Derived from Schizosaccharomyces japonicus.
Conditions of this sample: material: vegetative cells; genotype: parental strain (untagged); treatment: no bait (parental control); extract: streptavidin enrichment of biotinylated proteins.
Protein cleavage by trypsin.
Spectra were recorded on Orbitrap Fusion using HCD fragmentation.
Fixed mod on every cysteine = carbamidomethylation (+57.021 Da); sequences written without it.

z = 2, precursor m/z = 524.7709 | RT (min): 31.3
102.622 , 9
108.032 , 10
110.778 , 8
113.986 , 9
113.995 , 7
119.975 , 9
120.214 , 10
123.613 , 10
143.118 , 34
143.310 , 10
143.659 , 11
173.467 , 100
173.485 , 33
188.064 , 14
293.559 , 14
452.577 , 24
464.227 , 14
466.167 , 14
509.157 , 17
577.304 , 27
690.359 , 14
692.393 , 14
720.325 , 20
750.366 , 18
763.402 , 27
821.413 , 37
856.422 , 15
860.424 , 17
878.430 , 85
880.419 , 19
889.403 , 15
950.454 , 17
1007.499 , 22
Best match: AVDSVLMEGK 90%
Modifications: none
Elemental formula: C44H77N11O16S
Mass error: +0.2 ppm
Intensity explained: 29%
Bond coverage: 4 of 9
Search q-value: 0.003
From protein: homoisocitrate dehydrogenase (lys12, B6JVT5)
Location: 328-337
Species: Schizosaccharomyces japonicus
Order taken from the database: A1-V2, S4-V5, M7-K10
Peak labels: 143.118: a(2), 464.227: y(4), 577.304: y(5), 763.402: y(7), 860.424: y(8)-H2O, 878.430: y(8)